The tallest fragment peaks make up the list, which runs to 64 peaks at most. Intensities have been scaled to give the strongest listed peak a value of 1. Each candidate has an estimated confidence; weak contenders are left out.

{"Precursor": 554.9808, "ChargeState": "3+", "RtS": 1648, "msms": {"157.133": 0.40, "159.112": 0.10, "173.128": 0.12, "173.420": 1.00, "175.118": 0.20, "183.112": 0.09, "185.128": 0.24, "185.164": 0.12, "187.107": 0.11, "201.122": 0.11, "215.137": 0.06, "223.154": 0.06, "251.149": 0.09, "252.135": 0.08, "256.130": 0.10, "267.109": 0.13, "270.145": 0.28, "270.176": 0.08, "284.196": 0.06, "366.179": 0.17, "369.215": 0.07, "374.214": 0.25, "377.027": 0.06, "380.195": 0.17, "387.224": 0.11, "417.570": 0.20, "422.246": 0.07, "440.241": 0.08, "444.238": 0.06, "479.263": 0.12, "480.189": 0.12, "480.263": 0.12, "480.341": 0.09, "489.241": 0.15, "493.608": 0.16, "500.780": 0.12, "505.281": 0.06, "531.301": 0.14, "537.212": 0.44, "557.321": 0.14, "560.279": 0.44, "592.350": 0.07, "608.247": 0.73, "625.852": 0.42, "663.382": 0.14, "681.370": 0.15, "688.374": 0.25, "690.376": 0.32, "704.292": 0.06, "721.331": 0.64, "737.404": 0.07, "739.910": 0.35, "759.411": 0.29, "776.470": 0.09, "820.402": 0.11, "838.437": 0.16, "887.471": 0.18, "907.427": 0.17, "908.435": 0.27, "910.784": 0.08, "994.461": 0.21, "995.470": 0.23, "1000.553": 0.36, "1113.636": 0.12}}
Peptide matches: {"ALVEHIIQAKADAQR": 0.99}
Mods: none; Precursor error: -0.4 ppm; Matched intensity: 45%; Protein's organism: Saccharomyces cerevisiae
Matched peaks: 157.133 a2, 175.118 y1, 185.128 b2, 284.196 b3, 366.179 int VEH, 374.214 y3, 380.195 int EHI, 444.238 y8++, 479.263 int LVEH, 489.241 y4, 493.608 y13+++, 500.780 y9++, 531.301 y14+++, 557.321 y10++, 560.279 y5, 625.852 y11++, 663.382 b6, 681.370 y12-H2O++, 688.374 y6, 690.376 y12++, 739.910 y13++, 759.411 y7, 776.470 b7, 887.471 y8, 1000.553 y9, 1113.636 y10

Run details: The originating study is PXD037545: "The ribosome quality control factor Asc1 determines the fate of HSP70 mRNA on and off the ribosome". Source species: Saccharomyces cerevisiae. Asc1-3xFLAG yeast in YPD at 25°C, heat shocked 1 h at 42°C; glass-bead lysis; anti-FLAG M2 bead IP; in-gel trypsin digest; C18 nanoLC with 2-35% acetonitrile gradient; Orbitrap Fusion MS/MS. The sample: strain: BY4741; material: cell lysate; genotype: Asc1-3xFLAG tagged; treatment: heat shock 42°C; time: 1 h; medium: YPD; extract: anti-FLAG immunoprecipitation. The proteins were cleaved with trypsin. Instrument = Orbitrap Fusion.